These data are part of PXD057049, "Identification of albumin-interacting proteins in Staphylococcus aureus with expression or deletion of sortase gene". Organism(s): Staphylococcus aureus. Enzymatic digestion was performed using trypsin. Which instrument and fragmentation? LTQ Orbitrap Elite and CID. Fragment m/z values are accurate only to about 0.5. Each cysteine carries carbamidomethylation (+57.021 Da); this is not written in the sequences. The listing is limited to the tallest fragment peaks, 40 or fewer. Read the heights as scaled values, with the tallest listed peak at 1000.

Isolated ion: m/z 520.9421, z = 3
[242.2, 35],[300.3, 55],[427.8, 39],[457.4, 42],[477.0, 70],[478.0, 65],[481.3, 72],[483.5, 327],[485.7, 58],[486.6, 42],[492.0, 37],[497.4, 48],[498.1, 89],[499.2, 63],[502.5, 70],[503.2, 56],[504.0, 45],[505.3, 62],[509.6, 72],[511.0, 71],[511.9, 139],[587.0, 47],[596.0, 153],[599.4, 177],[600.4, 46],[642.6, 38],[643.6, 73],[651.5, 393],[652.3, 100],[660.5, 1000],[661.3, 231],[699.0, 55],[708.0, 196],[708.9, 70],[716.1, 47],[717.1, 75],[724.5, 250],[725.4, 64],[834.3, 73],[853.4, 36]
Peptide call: LKECCE[Methyl]KPLLEK, likely, 70% / LKE[Methyl]CCEKPLLEK, unlikely, 10% / LKECCEK[Methyl]PLLEK, unlikely, 5%
Species: Homo sapiens
Neutral mass: 1559.804 Da
Fragment ions, assuming the first: b2 (242.2), y11+++ (483.5), y4 (502.5), y9++ (596.0), y5 (599.4), y5 isotope (600.4), y10-H2O++ (651.5), y10++ (660.5), b11++ (708.0), y11++ (724.5), b6 (834.3)